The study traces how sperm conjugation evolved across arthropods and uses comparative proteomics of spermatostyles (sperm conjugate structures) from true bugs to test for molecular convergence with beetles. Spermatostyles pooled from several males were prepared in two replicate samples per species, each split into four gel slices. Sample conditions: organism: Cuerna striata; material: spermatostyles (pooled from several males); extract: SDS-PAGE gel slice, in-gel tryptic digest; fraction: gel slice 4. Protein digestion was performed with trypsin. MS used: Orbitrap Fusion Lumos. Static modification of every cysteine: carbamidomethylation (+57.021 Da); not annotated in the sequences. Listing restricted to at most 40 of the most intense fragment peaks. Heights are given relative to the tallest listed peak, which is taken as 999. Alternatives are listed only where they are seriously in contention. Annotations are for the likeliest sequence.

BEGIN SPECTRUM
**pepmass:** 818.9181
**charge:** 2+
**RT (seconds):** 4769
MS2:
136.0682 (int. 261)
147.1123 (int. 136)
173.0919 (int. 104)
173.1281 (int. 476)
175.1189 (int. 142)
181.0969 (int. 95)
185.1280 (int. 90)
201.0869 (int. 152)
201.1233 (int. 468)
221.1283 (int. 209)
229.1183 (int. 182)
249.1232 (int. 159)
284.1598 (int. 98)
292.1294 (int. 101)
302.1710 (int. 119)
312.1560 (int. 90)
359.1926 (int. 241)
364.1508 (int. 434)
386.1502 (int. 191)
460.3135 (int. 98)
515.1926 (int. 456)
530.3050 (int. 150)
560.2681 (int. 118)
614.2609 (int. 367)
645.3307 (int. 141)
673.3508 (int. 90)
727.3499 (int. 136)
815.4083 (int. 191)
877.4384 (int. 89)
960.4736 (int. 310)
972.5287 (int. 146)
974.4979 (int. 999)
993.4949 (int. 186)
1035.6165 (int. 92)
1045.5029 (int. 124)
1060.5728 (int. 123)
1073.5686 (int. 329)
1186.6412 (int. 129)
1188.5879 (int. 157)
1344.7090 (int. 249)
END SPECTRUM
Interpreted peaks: 147.1123 is y1, 460.3135 is y4, 877.4384 is y7, 974.4979 is y8, 1073.5686 is y9, 1188.5879 is y10, 201.1233 is b2, 302.1710 is b3, 284.1598 is b3-H2O, 645.3307 is b6-H2O, 173.1281 is a2, 312.1560 is internal DVP, 364.1508 is internal TFD, 386.1502 is internal PCQ, 515.1926 is internal PCQE, 614.2609 is internal PCQEV
Rank 1: TVTFDVPCQEVLTK [99%]
PTMs: only the fixed ones | Monoisotopic mass: 1635.8178 Da | Mass error: +2.3 ppm | Intensity explained: 55% | Bonds covered: 8 of 13 | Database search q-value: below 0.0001 | Protein: Band 7 domain-containing protein (g.21155, A0A1B6ENN2) | Protein positions: 96-109 | Measured neutral mass: 1635.822 Da | Order not shown by the fragments: T1-V2, C8-E10, V11-T13
Likely co-fragmented peptide: YQGTILSIDDNLQR (2+), giving 175.1189 is y1, 292.1294 is b2, 530.3050 is y4, 960.4736 is y8, 1186.6412 is y10, 1344.7090 is y12